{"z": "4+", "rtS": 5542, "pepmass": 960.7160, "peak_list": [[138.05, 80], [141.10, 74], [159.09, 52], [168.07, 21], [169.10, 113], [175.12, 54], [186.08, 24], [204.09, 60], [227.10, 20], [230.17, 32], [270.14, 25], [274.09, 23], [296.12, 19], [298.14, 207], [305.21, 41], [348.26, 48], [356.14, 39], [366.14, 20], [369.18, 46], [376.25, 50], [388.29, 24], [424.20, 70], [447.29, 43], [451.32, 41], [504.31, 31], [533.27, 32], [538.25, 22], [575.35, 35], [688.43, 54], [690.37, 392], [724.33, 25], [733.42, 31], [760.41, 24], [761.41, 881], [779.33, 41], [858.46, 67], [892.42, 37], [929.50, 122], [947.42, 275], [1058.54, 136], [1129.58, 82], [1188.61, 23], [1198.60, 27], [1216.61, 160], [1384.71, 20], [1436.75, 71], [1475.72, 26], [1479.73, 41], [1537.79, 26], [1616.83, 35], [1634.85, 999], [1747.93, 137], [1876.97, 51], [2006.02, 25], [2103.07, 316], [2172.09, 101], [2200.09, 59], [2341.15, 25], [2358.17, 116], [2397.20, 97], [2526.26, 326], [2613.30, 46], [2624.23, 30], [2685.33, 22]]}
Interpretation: (tmtpro)-AAGADAPAEASPAWS(ph)PEEIPTGK(tmtpro)PGMETQER
How sure: 0.99
PTMs: a TMTpro tag on the N-terminus, phosphorylation on S15 and a TMTpro tag on K23; Formula: C150[13C]14H258N39[15N]4O58PS; Theoretical neutral mass: 3838.8370 Da; Precursor error: -0.6 ppm; Intensity explained: 86%; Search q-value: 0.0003; From protein: A-kinase anchor protein 13 (Akap13, F1M3G7); Position in protein: 530-560; Observed mass: 3838.835 Da; Residues the ladder does not order: P12-A13, W14-S15, G22-K23, P24-E27, T28-E30
Annotated peaks: 141.10 is internal-AP-28; 159.09 is Imm-W; 169.10 is internal-AP; 175.12 is y1; 227.10 is internal-PE; 298.14 is internal-PAE; 305.21 is intact tag; 348.26 is a1; 356.14 is internal-PEE; 369.18 is internal-APAE; 376.25 is b1; 447.29 is b2; 504.31 is b3; 533.27 is y4; 575.35 is b4; 688.43 is internal-PTGK(tmtpro); 690.37 is b5; 733.42 is a6; 761.41 is b6; 858.46 is b7; 929.50 is b8; 947.42 is y8; 1058.54 is b9; 1129.58 is b10; 1198.60 is b11-18; 1216.61 is b11; 1384.71 is b13; 1436.75 is y10; 1537.79 is y11; 1616.83 is y12-18; 1634.85 is y12; 1747.93 is y13; 1876.97 is y14; 2006.02 is y15; 2103.07 is y16; 2172.09 is y17-98; 2358.17 is y18-98; 2526.26 is y20-98; 2613.30 is y21-98; 2624.23 is y20

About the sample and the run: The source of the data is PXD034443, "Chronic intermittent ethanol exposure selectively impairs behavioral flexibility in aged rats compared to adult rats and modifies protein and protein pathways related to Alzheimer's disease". Origin (species): Rattus norvegicus. Recorded for this sample: material: hippocampus; time: aged (70 weeks old at start); extract: phosphopeptide enrichment; tmt mix: ethanol gavage and water gavage rats; fraction: 5. Enzyme used for proteolysis: trypsin. The spectra were recorded on Q Exactive HF.